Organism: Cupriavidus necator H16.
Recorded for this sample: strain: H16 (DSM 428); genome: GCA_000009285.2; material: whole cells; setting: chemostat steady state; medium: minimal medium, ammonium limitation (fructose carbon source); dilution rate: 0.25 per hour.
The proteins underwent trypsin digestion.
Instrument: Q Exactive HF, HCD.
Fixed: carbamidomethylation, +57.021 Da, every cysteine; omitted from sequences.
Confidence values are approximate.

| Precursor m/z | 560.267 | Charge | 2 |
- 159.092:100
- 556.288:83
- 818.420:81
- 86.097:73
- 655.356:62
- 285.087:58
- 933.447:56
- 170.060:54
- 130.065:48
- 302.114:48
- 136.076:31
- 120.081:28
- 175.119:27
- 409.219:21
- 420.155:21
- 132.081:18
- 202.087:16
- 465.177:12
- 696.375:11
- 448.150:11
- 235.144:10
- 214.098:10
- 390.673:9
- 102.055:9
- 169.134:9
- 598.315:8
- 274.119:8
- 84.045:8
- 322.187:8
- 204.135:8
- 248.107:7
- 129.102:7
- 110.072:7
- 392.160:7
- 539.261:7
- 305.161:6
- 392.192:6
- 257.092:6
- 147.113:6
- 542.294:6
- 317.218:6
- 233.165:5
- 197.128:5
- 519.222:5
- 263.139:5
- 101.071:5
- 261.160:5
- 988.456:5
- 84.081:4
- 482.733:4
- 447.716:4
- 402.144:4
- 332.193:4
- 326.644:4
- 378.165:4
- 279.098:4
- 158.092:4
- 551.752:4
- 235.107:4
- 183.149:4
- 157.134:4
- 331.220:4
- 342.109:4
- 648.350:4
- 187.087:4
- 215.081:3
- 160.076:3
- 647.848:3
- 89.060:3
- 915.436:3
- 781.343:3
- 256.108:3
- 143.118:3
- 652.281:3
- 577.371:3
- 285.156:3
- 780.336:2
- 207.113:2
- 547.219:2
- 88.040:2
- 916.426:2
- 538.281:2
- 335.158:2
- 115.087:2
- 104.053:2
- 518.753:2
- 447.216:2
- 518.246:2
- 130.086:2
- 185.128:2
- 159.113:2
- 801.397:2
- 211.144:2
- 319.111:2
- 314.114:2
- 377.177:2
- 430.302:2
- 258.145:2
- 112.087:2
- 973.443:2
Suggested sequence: WDYVFSFR
Chance of being right: 99%
Alternatives: none
Modifications: none
Chemical formula: C56H70N12O13
Backbone bonds with an ion: 7 of 7
From protein: Outer membrane protein assembly factor BamE (bamE, Q0K704)
Position in protein: 89-96
Order not fixed by the main ion series: none
Fragment ions:
  88.040 immonium D
  112.087 immonium R-NH3
  120.081 immonium F
  136.076 immonium Y
  158.092 y1-NH3
  159.092 immonium W
  175.119 y1
  207.113 int. FS-CO
  235.107 int. FS
  235.144 int. YV-CO
  263.139 int. YV
  274.119 a2
  279.098 int. DY
  302.114 b2
  305.161 y2-NH3
  322.187 y2
  378.165 int. DYV
  392.192 y3-NH3
  409.219 y3
  465.177 b3
  538.281 y4-H2O
  539.261 y4-NH3
  551.752 precursor-NH3++
  556.288 y4
  655.356 y5
  780.336 b6-H2O
  801.397 y6-NH3
  818.420 y6
  915.436 y7-H2O
  916.426 y7-NH3
  933.447 y7